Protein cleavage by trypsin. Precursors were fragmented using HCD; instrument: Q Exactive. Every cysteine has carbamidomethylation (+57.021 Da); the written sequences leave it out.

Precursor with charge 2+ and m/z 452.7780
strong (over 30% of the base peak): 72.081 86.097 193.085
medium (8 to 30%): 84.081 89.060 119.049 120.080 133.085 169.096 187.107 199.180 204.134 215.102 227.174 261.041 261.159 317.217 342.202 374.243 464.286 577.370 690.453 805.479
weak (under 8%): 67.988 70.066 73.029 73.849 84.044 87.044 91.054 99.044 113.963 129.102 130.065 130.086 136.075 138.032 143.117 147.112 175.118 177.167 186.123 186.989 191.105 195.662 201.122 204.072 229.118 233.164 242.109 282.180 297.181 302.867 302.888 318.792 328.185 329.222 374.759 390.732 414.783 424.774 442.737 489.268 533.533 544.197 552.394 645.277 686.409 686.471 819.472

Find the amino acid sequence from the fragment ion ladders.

The uncharged mass of the precursor at m/z 452.7780 (2+) is 903.541 Da.

y series, read from the C-terminus, beginning at water plus a proton (19.018):
y1 147.112: +128.094 = K
y2 204.134: +57.022 = G
y3 317.217: +113.083 = L/I
y4 464.286: +147.069 = F
y5 577.370: +113.084 = L/I
y6 690.453: +113.083 = L/I
y7 805.479: +115.026 = D
Whole peptide (MH+) minus the last y ion: 99.07 = V

Beginning at a proton (1.007), read the b ions from the N-terminus:
b2 215.102: +214.095 = maybe D + V; order not shown
b3 328.185: +113.083 = L/I

The matched peptide reads VDLLFLGK and has a calculated mass of 903.543 Da. Telling L from I takes more than these masses.

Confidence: 99%
Fragment matches: y1 +K = 147.112 | y2 +G = 204.134 | y3 +L = 317.217 | y4 +F = 464.286 | y5 +L = 577.370 | y6 +L = 690.453 | y7 +D = 805.479 | b2 +VD = 215.102 | b3 +L = 328.185 | y1-H2O = 129.102 | y1-NH3 = 130.086 | y2-H2O = 186.123 | a2 = 187.107 | LL-CO internal = 199.180 | DL-CO internal = 201.122 | LL internal = 227.174 | DL internal = 229.118 | LF-CO internal = 233.164 | LF internal = 261.159 | DLL internal = 342.202 | LLF internal = 374.243 | DLLF internal = 489.268 | imm. V = 72.081 | imm. K-NH3 = 84.081 | imm. L/I = 86.097 | imm. F = 120.080